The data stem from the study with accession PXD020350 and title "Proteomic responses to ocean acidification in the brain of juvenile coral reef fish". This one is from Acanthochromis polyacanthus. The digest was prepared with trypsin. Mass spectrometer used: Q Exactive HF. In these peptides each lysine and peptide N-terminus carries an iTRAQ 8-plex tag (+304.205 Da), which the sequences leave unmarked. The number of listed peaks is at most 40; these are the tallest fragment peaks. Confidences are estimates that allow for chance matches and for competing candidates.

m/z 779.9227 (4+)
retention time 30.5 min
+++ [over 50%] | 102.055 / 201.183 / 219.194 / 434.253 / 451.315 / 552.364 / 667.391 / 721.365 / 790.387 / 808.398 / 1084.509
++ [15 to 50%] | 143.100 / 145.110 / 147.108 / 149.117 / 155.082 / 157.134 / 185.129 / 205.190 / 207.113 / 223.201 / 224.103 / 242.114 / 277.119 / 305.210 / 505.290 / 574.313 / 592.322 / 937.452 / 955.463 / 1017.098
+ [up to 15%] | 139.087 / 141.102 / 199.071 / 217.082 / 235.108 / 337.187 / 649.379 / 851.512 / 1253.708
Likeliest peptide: EASESFEPGSIQYRPIGIALDTK
How sure: 0.99
Mods: only the fixed ones; Chemical formula: C125[13C]14H222N34[15N]2O44; Calculated monoisotopic mass: 3115.6651 Da; Precursor mass error: -1.1 ppm; Intensity explained: 76%; Order not shown by the fragments: P8-I18, A19-L20
Assignments: y1 451.32, y2 552.36, y3 667.39, y5 851.51, b1 434.25, b2 505.29, b3 592.32, b4 721.37, b5 808.40, b6 955.46, b7 1084.51, y3-H2O 649.38, b3-H2O 574.31, b5-H2O 790.39, b6-H2O 937.45, int PG 155.08, int IA-CO 157.13, int IA 185.13, int SE-H2O 199.07, int SF-CO 207.11, int SE 217.08, int PGS-H2O 224.10, int SF 235.11, int PGS 242.11, int FE 277.12, imm(E) 102.06, whole tag 305.21